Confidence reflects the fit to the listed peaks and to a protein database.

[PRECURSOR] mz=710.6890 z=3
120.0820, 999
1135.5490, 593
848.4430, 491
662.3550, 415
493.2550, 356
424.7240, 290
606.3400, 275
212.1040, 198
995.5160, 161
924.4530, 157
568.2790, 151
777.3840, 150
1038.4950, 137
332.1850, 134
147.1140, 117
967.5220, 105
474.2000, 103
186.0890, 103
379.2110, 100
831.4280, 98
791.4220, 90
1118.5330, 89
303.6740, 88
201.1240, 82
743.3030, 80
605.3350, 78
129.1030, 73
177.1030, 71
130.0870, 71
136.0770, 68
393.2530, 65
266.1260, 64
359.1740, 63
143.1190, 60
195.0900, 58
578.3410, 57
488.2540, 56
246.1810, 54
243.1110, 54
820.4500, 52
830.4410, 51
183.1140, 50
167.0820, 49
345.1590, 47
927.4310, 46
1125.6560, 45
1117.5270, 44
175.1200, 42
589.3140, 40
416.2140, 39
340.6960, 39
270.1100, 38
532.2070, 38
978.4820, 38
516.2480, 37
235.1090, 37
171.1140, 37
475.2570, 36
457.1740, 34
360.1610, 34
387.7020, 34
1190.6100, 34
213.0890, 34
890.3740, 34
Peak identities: 147.1140: y1, 246.1810: y2, 393.2530: y3, 605.3350: y5, 662.3550: y6, 777.3840: y7, 924.4530: y8, 1038.4950: y9, 1135.5490: y10, 568.2790: y10++, 195.0900: b2, 266.1260: b3, 379.2110: b4, 493.2550: b5, 606.3400: b6, 303.6740: b6++, 332.1850: b7++, 791.4220: b8, 848.4430: b9, 424.7240: b9++, 995.5160: b10, 129.1030: y1-H2O, 130.0870: y1-NH3, 1118.5330: y10-NH3, 589.3140: b6-NH3, 387.7020: b8-NH3++, 830.4410: b9-H2O, 416.2140: b9-NH3++, 978.4820: b10-NH3, 578.3410: a6, 820.4500: a9, 967.5220: a10, 143.1190: internal LG-CO, 171.1140: internal LG, 186.0890: internal GQ, 212.1040: internal PN, 213.0890: internal PD, 243.1110: internal GQG, 270.1100: internal DGP, 359.1740: internal FPN, 360.1610: internal PDF, 474.2000: internal PNFD, 120.0820: immonium F
Candidates:
  HGAINLGQGFPNFDGPDFVK (0.99)
Bond coverage: 17 of 19
Measured neutral mass: 2129.045 Da
Order taken from the database: H1-G2, P16-D17

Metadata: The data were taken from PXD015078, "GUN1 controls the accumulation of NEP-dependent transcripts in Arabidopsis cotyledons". Biological source: Arabidopsis thaliana. Experimental condition: strain: Col-0; genotype: wild type; material: seedlings (cotyledons); treatment: lincomycin; time: 6 days after sowing; extract: soluble protein fraction. Digestion: trypsin. Acquisition was done on Q Exactive.